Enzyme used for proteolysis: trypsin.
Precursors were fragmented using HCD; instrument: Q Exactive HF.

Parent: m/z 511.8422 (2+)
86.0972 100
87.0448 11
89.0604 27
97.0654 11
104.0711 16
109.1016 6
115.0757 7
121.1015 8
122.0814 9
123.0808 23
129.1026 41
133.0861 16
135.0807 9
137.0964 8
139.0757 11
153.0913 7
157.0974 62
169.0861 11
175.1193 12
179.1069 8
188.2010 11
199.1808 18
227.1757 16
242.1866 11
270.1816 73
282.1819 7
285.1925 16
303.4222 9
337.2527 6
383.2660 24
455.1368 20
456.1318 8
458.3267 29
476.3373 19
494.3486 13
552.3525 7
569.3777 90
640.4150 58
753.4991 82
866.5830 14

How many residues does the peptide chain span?
A total of 9 residues.

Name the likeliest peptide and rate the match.
- (carb)-LILAPALIR [high]

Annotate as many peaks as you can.
immonium L/I = 86.0972 | y5 = 569.3777 | y7 = 753.4991 | b2 = 270.1816 | b1 = 157.0974 | y6 = 640.4150 | a1 = 129.1026 | b3 = 383.2660 | internal IL-CO = 199.1808 | internal IL = 227.1757 | y5 2+ = 285.1925 | y8 = 866.5830 | y1 = 175.1193 | a2 = 242.1866 | y5-NH3 = 552.3525 | internal LAP = 282.1819

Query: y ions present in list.
y1, y5, y6, y7 and y8.

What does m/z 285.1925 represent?
m/z 285.1925 is labelled y5 2+, which refers to the last 5 residues (PALIR), charge 2+.